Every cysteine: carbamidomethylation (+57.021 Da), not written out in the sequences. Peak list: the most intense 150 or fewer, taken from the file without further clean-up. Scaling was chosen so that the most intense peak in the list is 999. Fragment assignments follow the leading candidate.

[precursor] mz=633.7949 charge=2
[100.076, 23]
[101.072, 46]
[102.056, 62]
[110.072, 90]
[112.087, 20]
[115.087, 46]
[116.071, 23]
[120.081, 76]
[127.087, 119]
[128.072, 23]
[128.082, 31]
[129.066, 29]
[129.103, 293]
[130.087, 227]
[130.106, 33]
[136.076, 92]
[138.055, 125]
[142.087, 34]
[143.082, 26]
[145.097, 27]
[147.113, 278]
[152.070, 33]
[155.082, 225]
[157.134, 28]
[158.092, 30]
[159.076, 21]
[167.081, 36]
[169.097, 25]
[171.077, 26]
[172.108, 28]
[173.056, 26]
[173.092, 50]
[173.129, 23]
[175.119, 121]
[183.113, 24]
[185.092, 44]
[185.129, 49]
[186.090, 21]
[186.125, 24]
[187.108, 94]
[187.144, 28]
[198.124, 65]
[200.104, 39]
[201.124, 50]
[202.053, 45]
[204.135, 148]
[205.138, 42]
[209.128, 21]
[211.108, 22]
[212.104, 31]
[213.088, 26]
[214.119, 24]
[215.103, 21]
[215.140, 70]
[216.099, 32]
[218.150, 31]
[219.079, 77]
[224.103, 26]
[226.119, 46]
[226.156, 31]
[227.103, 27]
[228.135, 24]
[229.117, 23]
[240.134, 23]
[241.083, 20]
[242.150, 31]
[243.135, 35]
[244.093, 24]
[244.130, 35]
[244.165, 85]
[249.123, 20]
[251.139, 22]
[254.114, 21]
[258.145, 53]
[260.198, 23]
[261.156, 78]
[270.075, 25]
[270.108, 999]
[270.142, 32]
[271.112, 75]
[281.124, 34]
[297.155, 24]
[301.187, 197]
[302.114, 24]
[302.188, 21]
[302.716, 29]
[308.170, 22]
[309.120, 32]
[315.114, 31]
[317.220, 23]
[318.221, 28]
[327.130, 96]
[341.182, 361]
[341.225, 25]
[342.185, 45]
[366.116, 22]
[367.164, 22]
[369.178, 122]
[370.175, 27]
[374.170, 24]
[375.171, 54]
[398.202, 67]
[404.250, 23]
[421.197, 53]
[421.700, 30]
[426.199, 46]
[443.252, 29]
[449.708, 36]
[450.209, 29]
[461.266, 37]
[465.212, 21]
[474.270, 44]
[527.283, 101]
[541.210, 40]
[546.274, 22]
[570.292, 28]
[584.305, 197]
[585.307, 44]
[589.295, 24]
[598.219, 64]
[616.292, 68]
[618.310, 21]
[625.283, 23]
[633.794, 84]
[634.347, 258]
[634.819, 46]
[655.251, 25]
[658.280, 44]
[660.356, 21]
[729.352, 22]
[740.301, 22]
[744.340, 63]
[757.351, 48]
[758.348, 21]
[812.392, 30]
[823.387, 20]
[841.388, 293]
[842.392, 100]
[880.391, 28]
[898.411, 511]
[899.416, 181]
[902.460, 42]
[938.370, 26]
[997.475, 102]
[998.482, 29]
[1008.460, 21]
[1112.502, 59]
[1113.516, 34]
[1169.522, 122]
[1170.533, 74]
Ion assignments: 102.056 is imm E | 127.087 is a2 | 129.103 is y1-H2O | 130.087 is y1-NH3 | 130.106 is y1-H2O 13C | 147.113 is y1 | 155.082 is b2 | 173.056 is int. GD | 187.108 is int. DV-CO | 215.103 is int. DV | 226.156 is y2-H2O | 227.103 is int. PE | 244.165 is y2 | 270.108 is b3 | 271.112 is b3 13C | 301.187 is y3 | 302.188 is y3 13C | 315.114 is int. GPC | 341.182 is a4 | 342.185 is a4 13C | 369.178 is b4 | 398.202 is a5 | 421.197 is y8(2+) | 421.700 is y8(2+) 13C | 426.199 is b5 | 449.708 is y9(2+) | 450.209 is y9(2+) 13C | 527.283 is y5 | 541.210 is int. PCGPE | 584.305 is y6 | 585.307 is y6 13C | 625.283 is precursor-NH3(2+) | 633.794 is precursor(2+) | 740.301 is b8 | 744.340 is y7 | 841.388 is y8 | 842.392 is y8 13C | 880.391 is y9-H2O | 898.411 is y9 | 899.416 is y9 13C | 997.475 is y10 | 998.482 is y10 13C | 1112.502 is y11 | 1169.522 is y12 | 1170.533 is y12 13C
Potential peptides:
* PGDVGPCGPEGPK (0.99)
Mods: only the fixed ones
Explained intensity: 58%
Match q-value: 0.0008
Organism: Caenorhabditis elegans
Observed mass: 1265.575 Da

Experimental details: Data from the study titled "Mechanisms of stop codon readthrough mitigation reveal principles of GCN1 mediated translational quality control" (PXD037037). The study covers Caenorhabditis elegans and Homo sapiens. The digestion used trypsin. Spectra were recorded on Q Exactive HF using HCD fragmentation.